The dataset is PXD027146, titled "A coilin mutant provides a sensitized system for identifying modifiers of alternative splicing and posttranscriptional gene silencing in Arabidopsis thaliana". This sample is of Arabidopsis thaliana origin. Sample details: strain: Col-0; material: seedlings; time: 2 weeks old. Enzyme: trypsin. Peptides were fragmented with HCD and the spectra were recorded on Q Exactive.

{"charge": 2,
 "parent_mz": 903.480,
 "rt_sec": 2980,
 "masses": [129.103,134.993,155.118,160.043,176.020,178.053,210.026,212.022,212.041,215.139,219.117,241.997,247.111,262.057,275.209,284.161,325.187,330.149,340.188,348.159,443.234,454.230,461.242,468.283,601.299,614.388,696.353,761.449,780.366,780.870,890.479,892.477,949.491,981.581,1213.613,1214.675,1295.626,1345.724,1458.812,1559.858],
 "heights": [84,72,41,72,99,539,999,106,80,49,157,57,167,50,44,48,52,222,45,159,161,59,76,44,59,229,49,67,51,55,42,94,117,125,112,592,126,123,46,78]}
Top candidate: M(+15.99)VTLMPVQEFPIEKK (secure)
Share of listed intensity explained: 46%
Backbone bonds with an ion: 7 of 14
Organism: Arabidopsis thaliana
Labelled peaks: y(1)-H2O at 129.10, a(2) at 219.12, b(2) at 247.11, y(2) at 275.21, b(3)-CH4SO at 284.16, internal-PVQ at 325.19, b(3)-H2O at 330.15, internal-PIE at 340.19, b(3) at 348.16, b(4)-H2O at 443.23, internal-PVQE at 454.23, b(4) at 461.24, internal-PIEK at 468.28, internal-PVQEF at 601.30, y(5) at 614.39, y(6) at 761.45, y(10) at 1214.68, y(11) at 1345.72, y(12) at 1458.81, y(13) at 1559.86